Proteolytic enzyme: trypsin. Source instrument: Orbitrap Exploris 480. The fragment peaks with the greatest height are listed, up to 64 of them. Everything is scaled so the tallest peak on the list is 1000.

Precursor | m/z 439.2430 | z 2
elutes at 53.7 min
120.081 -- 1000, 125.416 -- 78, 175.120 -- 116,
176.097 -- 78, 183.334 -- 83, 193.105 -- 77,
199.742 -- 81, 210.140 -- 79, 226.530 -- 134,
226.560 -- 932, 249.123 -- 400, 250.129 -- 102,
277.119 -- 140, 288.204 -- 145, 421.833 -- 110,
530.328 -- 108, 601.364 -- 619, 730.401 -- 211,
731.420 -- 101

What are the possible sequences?
#1 FEALELR: very strong

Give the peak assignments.
120.081 = imm F | 175.120 = y1 | 249.123 = a2 | 277.119 = b2 | 288.204 = y2 | 530.328 = y4 | 601.364 = y5 | 730.401 = y6